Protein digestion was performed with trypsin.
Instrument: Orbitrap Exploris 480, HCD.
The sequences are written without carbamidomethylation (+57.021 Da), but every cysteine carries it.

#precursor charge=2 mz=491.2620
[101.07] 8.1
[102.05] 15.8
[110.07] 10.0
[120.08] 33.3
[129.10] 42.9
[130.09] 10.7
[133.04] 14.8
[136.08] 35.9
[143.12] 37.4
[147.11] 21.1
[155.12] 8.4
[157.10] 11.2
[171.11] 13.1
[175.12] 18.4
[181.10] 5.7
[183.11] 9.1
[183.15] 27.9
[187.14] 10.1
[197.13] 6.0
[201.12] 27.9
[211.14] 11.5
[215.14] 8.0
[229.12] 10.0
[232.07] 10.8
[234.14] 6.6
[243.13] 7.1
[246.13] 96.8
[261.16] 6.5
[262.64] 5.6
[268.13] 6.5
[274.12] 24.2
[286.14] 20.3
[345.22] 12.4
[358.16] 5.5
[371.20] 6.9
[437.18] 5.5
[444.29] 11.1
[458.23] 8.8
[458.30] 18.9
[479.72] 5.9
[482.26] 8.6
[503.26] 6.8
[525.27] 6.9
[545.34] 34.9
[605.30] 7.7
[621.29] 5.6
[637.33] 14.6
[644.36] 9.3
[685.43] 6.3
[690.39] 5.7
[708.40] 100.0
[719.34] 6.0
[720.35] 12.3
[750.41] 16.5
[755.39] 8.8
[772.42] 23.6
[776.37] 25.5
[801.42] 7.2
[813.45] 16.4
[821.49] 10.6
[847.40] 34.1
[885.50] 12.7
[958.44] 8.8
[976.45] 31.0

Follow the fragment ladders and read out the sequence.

Neutral precursor mass: 980.509 Da, from m/z 491.2620 at charge 2+.

The y ladder begins at 19.018 (water plus a proton) and is read from the C-terminus:
y1 175.12: +156.10 = R
y3 345.22: +170.10 = a gap that may be A + V, or G + L/I (this step gives no order)
y4 444.29: +99.07 = V
y5 545.34: +101.05 = T
y6 708.40: +163.06 = Y
y7 821.49: +113.09 = L/I
Gap from the last y ion to MH+: 160.03 = C(+57.02)

b series, N-terminal end first, starting from the mass of a proton (1.007):
b2 274.12: +273.11 = a gap that may be C(+57.02) + L/I, or S + W (this step gives no order)
b3 437.18: +163.06 = Y

From these steps alone: CLYTV{170.10}R. I and L are not distinguished.

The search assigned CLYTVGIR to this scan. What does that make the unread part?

GI accounts for the 170.10 gap (calc. 170.106).
Total: 980.511 Da calculated, 980.509 Da from the precursor.

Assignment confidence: 0.99
Matched peaks: 175.12 [y1]; 345.22 [y3]; 444.29 [y4]; 545.34 [y5]; 708.40 [y6]; 821.49 [y7]; 274.12 [b2]; 437.18 [b3]; 690.39 [y6-H2O]; 133.04 [a1]; 246.13 [a2]; 482.26 [precursor-H2O(2+)]; 136.08 [immonium Y]
Looks chimeric with: VGLDIEAGNFSHSK/3 at m/z 491.92, with 147.11 [y1]; 157.10 [b2]; 234.14 [y2]; 605.30 [y5]; 719.34 [y6]; 755.39 [b8]; 776.37 [y7]; 847.40 [y8]; 976.45 [y9]